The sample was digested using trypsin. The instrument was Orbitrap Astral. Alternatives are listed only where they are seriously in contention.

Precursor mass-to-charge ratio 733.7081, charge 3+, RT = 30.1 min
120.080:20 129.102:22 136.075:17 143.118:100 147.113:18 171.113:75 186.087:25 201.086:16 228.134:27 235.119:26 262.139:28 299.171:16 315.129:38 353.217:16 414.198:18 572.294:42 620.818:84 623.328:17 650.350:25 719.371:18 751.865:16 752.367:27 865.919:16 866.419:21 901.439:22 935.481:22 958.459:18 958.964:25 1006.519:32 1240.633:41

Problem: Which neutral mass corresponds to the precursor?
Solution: By the relation M = (m/z − 1.00728) × 3, M is 2198.102 Da.

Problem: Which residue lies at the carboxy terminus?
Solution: The residue is lysine (K).

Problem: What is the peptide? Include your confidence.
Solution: AVINAEVFDPHAAVDAGFLDK, probability 99%

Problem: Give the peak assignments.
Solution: 147.113 [y1]; 262.139 [y2]; 650.350 [y6]; 935.481 [y9]; 1006.519 [y10]; 572.294 [y11²⁺]; 1240.633 [y12]; 620.818 [y12²⁺]; 751.865 [y14²⁺]; 865.919 [y16²⁺]; 901.439 [y17²⁺]; 958.459 [y18²⁺]; 171.113 [b2]; 129.102 [y1-H2O]; 143.118 [a2]; 186.087 [int(NA)]; 201.086 [int(AE)]; 228.134 [int(IN)]; 235.119 [int(PH)]; 299.171 [int(INA)]; 315.129 [int(NAE)]; 414.198 [int(NAEV)]; 120.080 [Imm-F]; 752.367 [y14²⁺+i]; 866.419 [y16²⁺+i]; 958.964 [y18²⁺+i]

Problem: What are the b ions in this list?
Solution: b2.